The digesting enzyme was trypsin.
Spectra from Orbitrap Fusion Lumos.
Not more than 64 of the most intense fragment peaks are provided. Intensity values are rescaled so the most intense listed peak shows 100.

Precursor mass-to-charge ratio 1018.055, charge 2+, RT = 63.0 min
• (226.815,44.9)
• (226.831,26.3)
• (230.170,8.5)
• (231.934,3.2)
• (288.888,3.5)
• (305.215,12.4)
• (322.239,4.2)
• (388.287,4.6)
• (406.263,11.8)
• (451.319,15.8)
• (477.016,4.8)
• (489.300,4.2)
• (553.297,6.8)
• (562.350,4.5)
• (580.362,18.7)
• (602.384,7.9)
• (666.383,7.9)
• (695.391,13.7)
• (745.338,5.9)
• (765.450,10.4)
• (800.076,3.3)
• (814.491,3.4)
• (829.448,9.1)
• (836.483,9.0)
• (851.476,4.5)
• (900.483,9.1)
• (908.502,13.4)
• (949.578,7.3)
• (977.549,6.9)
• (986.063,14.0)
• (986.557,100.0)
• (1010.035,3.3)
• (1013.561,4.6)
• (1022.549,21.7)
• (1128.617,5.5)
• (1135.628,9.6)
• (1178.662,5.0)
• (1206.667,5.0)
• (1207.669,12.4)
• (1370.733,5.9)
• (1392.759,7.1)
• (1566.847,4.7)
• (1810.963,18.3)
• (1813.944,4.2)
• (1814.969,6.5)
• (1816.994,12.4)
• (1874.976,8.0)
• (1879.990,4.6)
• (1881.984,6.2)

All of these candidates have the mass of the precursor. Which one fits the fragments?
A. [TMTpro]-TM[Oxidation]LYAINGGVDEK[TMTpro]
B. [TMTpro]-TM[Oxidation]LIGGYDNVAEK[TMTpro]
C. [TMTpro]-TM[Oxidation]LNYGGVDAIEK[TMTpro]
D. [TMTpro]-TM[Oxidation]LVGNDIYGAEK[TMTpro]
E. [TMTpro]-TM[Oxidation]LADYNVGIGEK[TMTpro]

Which one? A, [TMTpro]-TM[Oxidation]LYAINGGVDEK[TMTpro]. The b and y ion matches total 14 for A, 6 for B, 5 for C, 6 for D and 5 for E.

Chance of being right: 0.99
Annotation:
mz,ion
1022.549,y7
580.362,y2
451.319,y1
986.063,precursor-CH4SO 2+
695.391,y3
908.502,y6
305.215,tag ion
406.263,b1
765.450,b4-CH4SO
1135.628,y8
900.483,b5
829.448,b4
836.483,b5-CH4SO
602.384,b3-CH4SO
666.383,b3
553.297,b2
1206.667,y9
1013.561,b6
851.476,y5
562.350,y2-H2O
489.300,b2-CH4SO